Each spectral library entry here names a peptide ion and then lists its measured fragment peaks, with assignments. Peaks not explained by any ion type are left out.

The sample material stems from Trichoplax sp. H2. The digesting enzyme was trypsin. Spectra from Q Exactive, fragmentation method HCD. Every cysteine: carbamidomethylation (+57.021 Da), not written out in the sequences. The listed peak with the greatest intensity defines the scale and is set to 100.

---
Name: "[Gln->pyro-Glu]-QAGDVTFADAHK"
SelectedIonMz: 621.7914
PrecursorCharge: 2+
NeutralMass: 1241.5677
mzs: [101.071,147.113,284.171,327.129,355.123,537.230,541.271,688.337,789.380]
intensities: [10,11,18,13,100,20,18,21,69]
ann: ["immonium Q","y1","y2","a4","b4","b6-18","y5","y6","y7"]
Probability: 99%

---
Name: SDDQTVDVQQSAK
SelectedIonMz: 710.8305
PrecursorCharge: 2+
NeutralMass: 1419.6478
mzs: [101.072,129.102,203.066,244.092,318.091,561.294,660.363,775.388,874.453,975.508]
intensities: [17,27,42,27,27,25,29,100,71,34]
ann: ["immonium Q","y1-18","b2","internal-DQ","b3","y5","y6","y7","y8","y9"]
Probability: 99%

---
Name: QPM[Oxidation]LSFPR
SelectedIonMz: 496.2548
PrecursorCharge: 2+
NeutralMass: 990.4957
mzs: [70.066,84.045,86.097,101.071,104.053,120.081,175.119,208.108,255.146,272.172,356.128,419.239,487.251,506.271,619.356,702.397]
intensities: [11,7,100,5,4,7,9,4,2,7,7,5,6,13,2,2]
ann: ["immonium P","immonium Q-17","immonium L/I","a1","immonium M","immonium F","y1","b2-18","y2-17","y2","b3-17","y3","prec-18^2","y4","y5","y6-64"]
Probability: 99%

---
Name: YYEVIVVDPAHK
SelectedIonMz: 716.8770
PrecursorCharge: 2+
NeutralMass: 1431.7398
mzs: [110.072,129.102,130.086,136.075,147.113,185.165,213.159,284.171,293.113,299.139,327.132,452.261,456.174,555.242,567.289,666.358,765.421,878.505,977.562]
intensities: [13,35,13,100,13,16,10,10,12,94,66,91,78,16,11,17,48,41,10]
ann: ["immonium H","y1-18","y1-17","immonium Y","y1","internal-VI-28","internal-VI","y2","internal-YE","a2","b2","y4","b3","b4","y5","y6","y7","y8","y9"]
Probability: 99%

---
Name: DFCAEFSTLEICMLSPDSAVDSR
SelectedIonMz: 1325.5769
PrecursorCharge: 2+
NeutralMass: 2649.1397
mzs: [262.150,377.178,423.135,547.273,634.313,846.388,933.421,1046.499,1337.567,1338.561,1450.661,1579.708]
intensities: [76,15,14,14,22,100,96,15,14,19,43,49]
ann: ["y2","y3","b3","y5","y6","y8","y9","y10","y12","y12 isotope","y13","y14"]
Probability: 99%

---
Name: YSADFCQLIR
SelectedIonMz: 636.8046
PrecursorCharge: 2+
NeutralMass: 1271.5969
mzs: [101.071,120.081,133.042,136.075,175.119,223.107,233.091,251.102,288.202,689.367,836.435,951.466]
intensities: [7,78,7,100,33,25,25,11,62,21,12,10]
ann: ["immonium Q","immonium F","immonium C(cam)","immonium Y","y1","a2","b2-18","b2","y2","y5","y6","y7"]
Probability: 99%